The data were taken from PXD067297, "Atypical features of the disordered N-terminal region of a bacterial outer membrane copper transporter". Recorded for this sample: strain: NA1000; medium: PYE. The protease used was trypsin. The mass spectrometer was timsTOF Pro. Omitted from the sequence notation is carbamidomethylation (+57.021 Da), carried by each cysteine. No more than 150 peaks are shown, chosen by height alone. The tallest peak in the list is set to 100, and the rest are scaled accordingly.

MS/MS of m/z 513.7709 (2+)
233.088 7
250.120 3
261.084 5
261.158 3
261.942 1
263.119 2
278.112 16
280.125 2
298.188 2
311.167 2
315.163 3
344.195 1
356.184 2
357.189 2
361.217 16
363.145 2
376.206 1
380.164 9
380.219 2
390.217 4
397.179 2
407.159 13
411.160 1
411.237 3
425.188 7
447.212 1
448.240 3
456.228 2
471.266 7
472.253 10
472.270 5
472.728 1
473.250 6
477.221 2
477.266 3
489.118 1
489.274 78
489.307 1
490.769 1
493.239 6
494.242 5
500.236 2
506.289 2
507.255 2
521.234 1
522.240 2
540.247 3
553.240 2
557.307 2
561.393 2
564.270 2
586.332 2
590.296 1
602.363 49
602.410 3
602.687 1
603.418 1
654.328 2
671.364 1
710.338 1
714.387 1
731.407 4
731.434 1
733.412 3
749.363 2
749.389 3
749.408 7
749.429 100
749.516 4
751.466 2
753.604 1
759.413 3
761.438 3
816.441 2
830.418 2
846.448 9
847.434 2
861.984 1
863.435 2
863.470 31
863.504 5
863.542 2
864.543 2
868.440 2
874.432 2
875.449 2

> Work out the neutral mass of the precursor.
1025.527 Da, found by subtracting 1.00728 from the m/z and multiplying the difference by 2.

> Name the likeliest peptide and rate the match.
1. YGGFIDARK (0.90)

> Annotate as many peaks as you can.
ion	m/z
y4	489.27
y5	602.36
y6	749.43
y8	863.47
b3	278.11
b4	425.19
y4-H2O	471.27
y4-NH3	472.25
y6-H2O	731.41
y8-NH3	846.45
a3	250.12
internal FI	261.16